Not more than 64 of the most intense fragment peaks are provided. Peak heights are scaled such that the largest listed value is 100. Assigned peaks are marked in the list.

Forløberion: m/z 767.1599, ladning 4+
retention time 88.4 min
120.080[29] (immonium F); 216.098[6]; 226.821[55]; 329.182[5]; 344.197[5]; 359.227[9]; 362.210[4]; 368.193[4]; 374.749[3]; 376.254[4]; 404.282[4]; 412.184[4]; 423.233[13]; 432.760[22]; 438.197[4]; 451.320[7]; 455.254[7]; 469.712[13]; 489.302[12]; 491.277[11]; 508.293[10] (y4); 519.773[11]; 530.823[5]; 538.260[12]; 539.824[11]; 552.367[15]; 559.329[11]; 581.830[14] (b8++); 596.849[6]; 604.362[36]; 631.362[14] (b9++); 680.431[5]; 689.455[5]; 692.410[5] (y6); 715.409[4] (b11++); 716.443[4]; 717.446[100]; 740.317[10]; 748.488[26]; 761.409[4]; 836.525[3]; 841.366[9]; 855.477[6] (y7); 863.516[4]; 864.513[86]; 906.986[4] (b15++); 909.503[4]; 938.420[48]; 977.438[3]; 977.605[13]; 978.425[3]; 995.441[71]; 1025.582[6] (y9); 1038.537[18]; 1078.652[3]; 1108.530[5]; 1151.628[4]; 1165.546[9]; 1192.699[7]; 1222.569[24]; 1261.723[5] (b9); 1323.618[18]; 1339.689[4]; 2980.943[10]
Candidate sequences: {"[+304.2071]-RGESLPAFVPAGPDNPMGLYAIYIGR": "fairly high"}
Theoretical neutral mass: 3064.6129 Da; Mass error: -0.8 ppm; Intensity explained: 11%; Bonds covered: 8 of 25; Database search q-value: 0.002; Order taken from the database: R1-F8, P10-A11, G12-N15, P16-M17, G18-L19, A21-I22, Y23-R26

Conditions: Proteins were digested with trypsin. The experiment used Orbitrap Fusion Lumos as its mass spectrometer.